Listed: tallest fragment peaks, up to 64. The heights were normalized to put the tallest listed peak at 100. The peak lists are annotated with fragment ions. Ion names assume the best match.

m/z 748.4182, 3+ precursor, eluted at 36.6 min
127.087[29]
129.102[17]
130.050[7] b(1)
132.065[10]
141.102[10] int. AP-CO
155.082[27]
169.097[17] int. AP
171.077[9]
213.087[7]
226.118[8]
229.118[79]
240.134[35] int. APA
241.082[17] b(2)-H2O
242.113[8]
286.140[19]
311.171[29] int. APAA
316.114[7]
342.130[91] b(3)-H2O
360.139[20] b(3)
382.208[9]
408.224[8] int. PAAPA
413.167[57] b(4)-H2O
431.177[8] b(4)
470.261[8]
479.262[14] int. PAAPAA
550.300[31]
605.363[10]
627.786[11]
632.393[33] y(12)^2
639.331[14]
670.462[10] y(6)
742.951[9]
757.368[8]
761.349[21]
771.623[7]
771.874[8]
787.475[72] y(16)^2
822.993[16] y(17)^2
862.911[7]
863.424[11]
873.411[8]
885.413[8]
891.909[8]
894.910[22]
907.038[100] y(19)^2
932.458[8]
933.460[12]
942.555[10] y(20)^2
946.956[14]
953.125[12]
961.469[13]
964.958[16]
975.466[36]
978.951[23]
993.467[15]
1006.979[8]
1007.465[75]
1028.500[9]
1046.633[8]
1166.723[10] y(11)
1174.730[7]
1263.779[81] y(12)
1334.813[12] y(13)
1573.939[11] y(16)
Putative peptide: [Acetyl]-SETAPAAPAAAPPAEKAPVKKKA
Confidence: high
Also possible: none close
Mods: acetylation on the N-terminus
Chemical formula: C100H167N27O31
Theoretical neutral mass: 2242.2321 Da
Matched intensity: 50%
Bond coverage: 9 of 22
From protein: Histone H1.2 (H1-2, P16403)
Position in protein: 2-24
Observed mass: 2242.233 Da

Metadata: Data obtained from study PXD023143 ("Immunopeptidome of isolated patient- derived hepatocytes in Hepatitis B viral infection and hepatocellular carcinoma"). The sample material stems from Homo sapiens. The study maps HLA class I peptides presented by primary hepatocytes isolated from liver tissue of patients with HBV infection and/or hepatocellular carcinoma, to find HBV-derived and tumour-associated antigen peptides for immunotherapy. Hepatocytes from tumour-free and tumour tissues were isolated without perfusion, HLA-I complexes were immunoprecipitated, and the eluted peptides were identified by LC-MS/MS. Sample details: extract: HLA-I bound peptides (immunoprecipitation). Data were acquired on peptides that had not been treated with a protease. The instrument was Orbitrap Fusion Lumos, and the fragmentation method was HCD.